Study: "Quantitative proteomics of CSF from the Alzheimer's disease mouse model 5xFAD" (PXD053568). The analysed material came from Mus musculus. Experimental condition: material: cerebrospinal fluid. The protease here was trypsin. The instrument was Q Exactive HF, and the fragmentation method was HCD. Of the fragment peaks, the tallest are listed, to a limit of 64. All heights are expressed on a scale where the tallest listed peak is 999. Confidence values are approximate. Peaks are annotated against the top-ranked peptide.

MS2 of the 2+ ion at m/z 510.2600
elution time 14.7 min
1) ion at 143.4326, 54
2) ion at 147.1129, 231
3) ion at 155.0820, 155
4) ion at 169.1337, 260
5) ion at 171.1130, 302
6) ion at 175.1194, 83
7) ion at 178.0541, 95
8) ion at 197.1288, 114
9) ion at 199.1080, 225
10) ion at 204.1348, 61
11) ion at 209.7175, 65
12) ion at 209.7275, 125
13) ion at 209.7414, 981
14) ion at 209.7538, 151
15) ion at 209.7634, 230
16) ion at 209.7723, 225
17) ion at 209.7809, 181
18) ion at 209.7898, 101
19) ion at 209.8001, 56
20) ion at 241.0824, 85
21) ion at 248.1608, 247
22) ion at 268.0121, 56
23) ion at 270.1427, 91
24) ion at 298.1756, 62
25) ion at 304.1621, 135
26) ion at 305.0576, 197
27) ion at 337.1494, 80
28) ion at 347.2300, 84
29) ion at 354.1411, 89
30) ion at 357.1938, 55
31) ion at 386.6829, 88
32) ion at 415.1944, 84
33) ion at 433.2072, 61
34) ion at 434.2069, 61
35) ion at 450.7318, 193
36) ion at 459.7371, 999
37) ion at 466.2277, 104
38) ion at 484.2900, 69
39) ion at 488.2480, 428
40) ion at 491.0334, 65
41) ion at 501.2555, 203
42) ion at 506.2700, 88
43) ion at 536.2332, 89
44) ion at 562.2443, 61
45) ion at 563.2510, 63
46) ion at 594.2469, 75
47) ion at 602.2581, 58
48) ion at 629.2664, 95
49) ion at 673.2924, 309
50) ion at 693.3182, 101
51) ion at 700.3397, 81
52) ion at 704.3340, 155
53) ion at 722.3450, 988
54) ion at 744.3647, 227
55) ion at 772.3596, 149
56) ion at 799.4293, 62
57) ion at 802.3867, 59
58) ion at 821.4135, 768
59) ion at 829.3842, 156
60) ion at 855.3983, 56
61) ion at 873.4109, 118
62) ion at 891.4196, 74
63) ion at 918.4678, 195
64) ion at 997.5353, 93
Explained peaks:
  147.1129 y1
  248.1608 y2
  347.2300 y3
  484.2900 y4
  722.3450 y6
  821.4135 y7
  918.4678 y8
  459.7371 y8 2+
  199.1080 b2
  298.1756 b3
  536.2332 b5
  673.2924 b6
  337.1494 b6 2+
  772.3596 b7
  386.6829 b7 2+
  873.4109 b8
  704.3340 y6-H2O
  450.7318 y8-H2O 2+
  855.3983 b8-H2O
  171.1130 a2
  744.3647 a7
  501.2555 precursor-H2O 2+
  169.1337 int(PV-CO)
  197.1288 int(PV)
Possible peptides:
#1 TPVSEHVTK with a sodium ion in place of a proton (+21.982 Da) (unlocalised), 90%
Protein's organism: Mus musculus